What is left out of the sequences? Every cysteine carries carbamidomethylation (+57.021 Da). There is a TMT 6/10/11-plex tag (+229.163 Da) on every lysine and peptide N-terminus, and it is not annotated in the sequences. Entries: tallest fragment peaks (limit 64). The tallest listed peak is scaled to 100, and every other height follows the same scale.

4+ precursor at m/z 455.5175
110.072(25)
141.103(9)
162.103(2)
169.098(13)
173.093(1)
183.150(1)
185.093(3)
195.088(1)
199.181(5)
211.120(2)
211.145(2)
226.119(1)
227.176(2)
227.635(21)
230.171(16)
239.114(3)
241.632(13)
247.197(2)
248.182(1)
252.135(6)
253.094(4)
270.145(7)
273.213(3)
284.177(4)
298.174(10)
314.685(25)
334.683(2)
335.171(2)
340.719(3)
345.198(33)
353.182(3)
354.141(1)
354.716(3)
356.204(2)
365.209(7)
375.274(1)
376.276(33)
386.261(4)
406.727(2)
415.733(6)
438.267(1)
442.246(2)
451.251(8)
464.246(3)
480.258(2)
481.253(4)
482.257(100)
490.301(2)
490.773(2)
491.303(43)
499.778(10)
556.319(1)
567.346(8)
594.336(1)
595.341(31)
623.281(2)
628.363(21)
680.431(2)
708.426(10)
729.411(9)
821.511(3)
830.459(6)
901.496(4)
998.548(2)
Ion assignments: b(2) = 482.26, y(2) = 491.30, b(1) = 345.20, y(1) = 376.28, b(3) = 595.34, immonium H = 110.07, y(3)^2 = 314.69, y(3) = 628.36, tag ion = 230.17, internal PA = 169.10, b(2)^2 = 241.63, b(4) = 708.43, b(3)^2 = 298.17, y(7)^2 = 499.78, y(4) = 729.41, internal PA-CO = 141.10, a(3) = 567.35, y(6)^2 = 451.25, internal PAT = 270.15, y(4)^2 = 365.21, internal PAT-H2O = 252.14, y(5) = 830.46, y(5)^2 = 415.73, internal LL-CO = 199.18, internal HN[Deamidated] = 253.09, y(6) = 901.50, internal TH = 239.11, b(4)^2 = 354.72, b(2)-H2O = 464.25, b(5) = 821.51, y(7)-H2O^2 = 490.77, internal LL = 227.18, y(4)-H2O^2 = 356.20, a(4) = 680.43, y(6)-H2O^2 = 442.25, y(5)-H2O^2 = 406.73, y(7) = 998.55, internal LP = 211.15, internal PATTHN[Deamidated] = 623.28, internal TH-CO = 211.12, internal LP-CO = 183.15, internal AT = 173.09, y(8)^2 = 556.32, internal THN[Deamidated] = 354.14
Proposed sequence: DHLLLPATTHN[Deamidated]K 0.99
PTMs: deamidation on N11 | Monoisotopic mass: 1818.0405 Da | Mass error: +0.2 ppm | From protein: Cyclic AMP-dependent transcription factor ATF-6 alpha (Atf6, F6VAN0) | Location: 560-571 | Observed mass: 1818.041 Da | Stretches of unproven order: none

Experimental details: The sample analysed here came from Mus musculus. Sample details: strain: C57BL/6J; material: pancreatic islets.